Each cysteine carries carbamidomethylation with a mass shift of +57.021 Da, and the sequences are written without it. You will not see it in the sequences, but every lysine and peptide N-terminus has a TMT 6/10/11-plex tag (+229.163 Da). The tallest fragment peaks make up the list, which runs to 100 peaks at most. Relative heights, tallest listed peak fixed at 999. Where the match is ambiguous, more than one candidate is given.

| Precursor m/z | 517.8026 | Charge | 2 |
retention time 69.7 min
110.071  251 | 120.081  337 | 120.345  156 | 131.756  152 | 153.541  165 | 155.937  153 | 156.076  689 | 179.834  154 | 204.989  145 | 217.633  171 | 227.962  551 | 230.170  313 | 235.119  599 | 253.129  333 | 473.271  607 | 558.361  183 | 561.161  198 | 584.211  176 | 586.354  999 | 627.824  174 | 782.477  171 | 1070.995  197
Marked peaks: 156.08 y1 +H, 253.13 y2 +P, 473.27 b2 +WG, 586.35 b3 +I, 782.48 b5 +PV, 235.12 y2-H2O, 558.36 a3, 110.07 immonium H, 230.17 whole tag
Top candidate: WGIPVPH
Probability: 0.95
Modified residues: only the fixed ones
Monoisotopic mass: 1033.5912 Da
Error: -0.5 ppm
Share of listed intensity explained: 60%
Cleavages seen: 4 of 6
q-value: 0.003
Protein's organism: Drosophila melanogaster
Observed mass: 1033.591 Da
Peptide ends: one end was not made by the enzyme
Order taken from the database: W1-G2, P4-V5

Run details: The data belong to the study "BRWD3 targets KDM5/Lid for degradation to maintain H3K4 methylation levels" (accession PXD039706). Sample: Drosophila melanogaster. Sample details: material: embryos; time: 18-24 h after egg laying; extract: anti-HA immunoprecipitation; mixed conditions: BRWD3-HA IP and Oregon-R control IP, 3 replicates each. The protein sample was treated with trypsin for digestion. These are HCD spectra acquired on Orbitrap Fusion.